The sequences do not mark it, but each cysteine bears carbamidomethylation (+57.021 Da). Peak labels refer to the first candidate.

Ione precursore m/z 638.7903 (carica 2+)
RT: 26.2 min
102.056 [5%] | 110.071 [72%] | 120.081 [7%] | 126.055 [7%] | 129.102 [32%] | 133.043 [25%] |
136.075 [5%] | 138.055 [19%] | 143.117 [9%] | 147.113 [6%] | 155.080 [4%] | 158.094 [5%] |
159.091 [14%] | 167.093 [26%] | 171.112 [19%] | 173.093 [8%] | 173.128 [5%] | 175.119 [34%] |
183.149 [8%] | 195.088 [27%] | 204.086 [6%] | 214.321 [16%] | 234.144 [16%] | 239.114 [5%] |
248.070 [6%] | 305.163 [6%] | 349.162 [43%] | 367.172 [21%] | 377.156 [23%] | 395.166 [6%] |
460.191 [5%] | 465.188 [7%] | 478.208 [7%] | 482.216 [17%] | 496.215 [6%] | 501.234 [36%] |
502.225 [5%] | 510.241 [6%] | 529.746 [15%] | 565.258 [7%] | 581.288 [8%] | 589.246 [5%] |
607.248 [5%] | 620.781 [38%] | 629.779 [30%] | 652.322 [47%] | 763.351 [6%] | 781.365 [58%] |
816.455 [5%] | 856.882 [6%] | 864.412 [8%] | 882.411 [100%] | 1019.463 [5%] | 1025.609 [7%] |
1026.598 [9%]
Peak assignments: 102.056: a1, 110.071: H immonium, 120.081: F immonium, 133.043: C(cam) immonium, 143.117: internal AV-CO, 158.094: y1-NH3, 167.093: internal GH-CO, 171.112: internal AV, 173.093: a2, 175.119: y1, 195.088: internal GH, 239.114: internal HT, 305.163: y2-NH3, 367.172: a4, 377.156: b4-H2O, 395.166: b4, 465.188: y3-NH3, 478.208: internal AVCF, 482.216: y3, 496.215: b5, 501.234: y8-H2O²⁺, 510.241: y8²⁺, 529.746: y9-H2O²⁺, 565.258: y10-H2O²⁺, 581.288: y4, 607.248: b6-H2O, 629.779: precursor-H2O²⁺, 652.322: y5, 763.351: y6-H2O, 781.365: y6, 864.412: y7-H2O, 882.411: y7, 1019.463: y8
Assignment: EAGHTEAVCFR 0.99
Formula: C53H81N17O18S; Theoretical neutral mass: 1275.5666 Da; Cleavages seen: 7 of 10; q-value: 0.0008; Taxon: Dreissena polymorpha; Measured neutral mass: 1275.566 Da; Stretches of unproven order: E1-G3, C9-F10

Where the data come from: In terms of species, the sample is from Dreissena polymorpha. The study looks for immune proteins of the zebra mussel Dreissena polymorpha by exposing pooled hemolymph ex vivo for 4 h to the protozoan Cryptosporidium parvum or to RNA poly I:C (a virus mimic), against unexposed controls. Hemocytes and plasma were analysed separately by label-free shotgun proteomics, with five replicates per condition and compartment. The digesting enzyme was trypsin. The instrument was Q Exactive HF.